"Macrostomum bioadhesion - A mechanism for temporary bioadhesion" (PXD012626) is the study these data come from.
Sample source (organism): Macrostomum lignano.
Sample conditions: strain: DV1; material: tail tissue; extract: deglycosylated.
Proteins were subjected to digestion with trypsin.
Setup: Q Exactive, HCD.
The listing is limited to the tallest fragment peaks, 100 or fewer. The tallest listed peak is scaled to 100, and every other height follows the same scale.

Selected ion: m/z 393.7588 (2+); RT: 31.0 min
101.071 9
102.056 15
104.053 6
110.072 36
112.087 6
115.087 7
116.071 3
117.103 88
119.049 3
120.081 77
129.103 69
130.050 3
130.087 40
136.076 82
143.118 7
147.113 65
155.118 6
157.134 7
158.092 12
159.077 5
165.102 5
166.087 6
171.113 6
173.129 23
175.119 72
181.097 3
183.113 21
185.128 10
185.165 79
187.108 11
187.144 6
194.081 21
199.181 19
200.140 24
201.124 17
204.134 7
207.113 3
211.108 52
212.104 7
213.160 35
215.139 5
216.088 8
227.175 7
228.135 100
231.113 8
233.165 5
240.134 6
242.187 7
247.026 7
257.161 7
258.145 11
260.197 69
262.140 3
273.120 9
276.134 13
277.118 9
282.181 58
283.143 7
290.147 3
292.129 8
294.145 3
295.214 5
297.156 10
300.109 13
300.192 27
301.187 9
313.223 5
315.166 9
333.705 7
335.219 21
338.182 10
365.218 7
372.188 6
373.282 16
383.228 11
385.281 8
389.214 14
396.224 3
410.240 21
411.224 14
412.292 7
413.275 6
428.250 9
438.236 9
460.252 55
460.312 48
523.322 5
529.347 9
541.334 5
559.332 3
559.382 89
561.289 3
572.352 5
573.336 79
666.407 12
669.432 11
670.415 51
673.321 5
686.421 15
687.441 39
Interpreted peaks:
147.113 → y1 +K
260.197 → y2 +I
373.282 → y3 +I
460.312 → y4 +S
559.382 → y5 +V
687.441 → y6 +Q
228.135 → b2 +VQ
129.103 → y1-H2O
130.087 → y1-NH3
242.187 → y2-H2O
669.432 → y6-H2O
670.415 → y6-NH3
335.219 → y6-H2O 2+
211.108 → b2-NH3
396.224 → b4-H2O
200.140 → a2
282.181 → internal VSI-H2O
297.156 → internal QVS-H2O
300.192 → internal VSI
315.166 → internal QVS
413.275 → internal VSII
428.250 → internal QVSI
101.071 → imm(Q)
Possible peptides:
#1 VQVSIIK, 99%
Modifications: none | Molecular formula: C36H67N9O10 | Calculated monoisotopic mass: 785.5011 Da | Bonds covered: 6 of 6 | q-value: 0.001 | Order not fixed by the main ion series: none